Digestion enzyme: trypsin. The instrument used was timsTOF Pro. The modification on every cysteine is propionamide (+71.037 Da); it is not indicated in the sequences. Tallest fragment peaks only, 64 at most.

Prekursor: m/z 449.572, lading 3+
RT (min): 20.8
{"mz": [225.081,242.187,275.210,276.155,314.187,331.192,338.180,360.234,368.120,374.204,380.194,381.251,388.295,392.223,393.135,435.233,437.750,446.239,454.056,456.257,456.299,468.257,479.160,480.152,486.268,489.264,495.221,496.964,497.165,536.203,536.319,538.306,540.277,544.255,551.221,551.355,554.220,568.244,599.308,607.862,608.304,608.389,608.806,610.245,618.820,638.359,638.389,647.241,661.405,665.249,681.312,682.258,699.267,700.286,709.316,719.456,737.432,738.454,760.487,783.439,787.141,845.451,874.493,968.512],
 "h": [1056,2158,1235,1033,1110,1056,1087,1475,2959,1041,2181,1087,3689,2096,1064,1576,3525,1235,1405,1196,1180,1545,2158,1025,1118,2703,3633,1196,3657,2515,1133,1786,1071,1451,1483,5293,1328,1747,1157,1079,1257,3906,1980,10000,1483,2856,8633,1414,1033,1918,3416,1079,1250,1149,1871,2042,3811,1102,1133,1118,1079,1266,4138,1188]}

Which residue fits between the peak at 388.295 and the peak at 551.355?
Observed 163.060, residue mass 163.063, matched to tyrosine (Y).

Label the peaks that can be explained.
  275.210 y2
  388.295 y3
  551.355 y4
  638.389 y5
  380.194 b3
  495.221 b4
  610.245 b5
  709.316 b6
  719.456 y6-H2O
  608.304 y10-H2O^2
  368.120 internal-HDD
  497.165 internal-EHDD

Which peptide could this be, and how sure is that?
LEHDDVSYLKK (confidence 0.99)